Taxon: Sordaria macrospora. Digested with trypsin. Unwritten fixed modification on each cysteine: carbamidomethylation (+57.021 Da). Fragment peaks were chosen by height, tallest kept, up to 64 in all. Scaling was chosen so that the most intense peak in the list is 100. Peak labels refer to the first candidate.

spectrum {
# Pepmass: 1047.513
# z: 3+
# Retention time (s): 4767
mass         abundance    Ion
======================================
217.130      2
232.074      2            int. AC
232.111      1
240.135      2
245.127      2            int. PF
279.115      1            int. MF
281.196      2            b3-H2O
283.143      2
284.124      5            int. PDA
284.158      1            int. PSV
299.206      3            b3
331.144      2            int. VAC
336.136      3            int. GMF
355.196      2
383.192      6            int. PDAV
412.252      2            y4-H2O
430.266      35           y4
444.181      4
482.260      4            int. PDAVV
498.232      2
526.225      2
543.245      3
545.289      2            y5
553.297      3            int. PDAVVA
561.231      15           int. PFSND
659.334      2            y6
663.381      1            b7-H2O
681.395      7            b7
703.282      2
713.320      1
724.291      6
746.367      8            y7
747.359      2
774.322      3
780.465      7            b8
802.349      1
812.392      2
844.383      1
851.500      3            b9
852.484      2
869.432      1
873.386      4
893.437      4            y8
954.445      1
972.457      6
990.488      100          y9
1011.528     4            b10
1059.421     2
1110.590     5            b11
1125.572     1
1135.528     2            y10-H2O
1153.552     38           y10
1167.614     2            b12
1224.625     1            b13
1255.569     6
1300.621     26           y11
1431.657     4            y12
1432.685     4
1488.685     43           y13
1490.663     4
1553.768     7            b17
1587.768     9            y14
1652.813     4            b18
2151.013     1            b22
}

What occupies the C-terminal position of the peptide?
Lysine (K)

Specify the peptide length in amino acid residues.
Residues: 31.

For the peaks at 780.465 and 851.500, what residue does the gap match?
The step is 71.035; alanine (A) has residue mass 71.037 and matches it.

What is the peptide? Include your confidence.
GKLPDAVVACVGGGSNAVGMFYPFSNDPSVK
Certainty: almost certain
Runners-up: none in contention

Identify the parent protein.
Tryptophan synthase (SMACR_08139, A0A8S8ZDN7), residues 526 to 556.

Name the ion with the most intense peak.
It is y9 at m/z 990.488: the last 9 residues (PFSNDPSVK), charge 1+.

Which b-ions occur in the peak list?
b3, b7, b8, b9, b10, b11, b12, b13, b17, b18 and b22.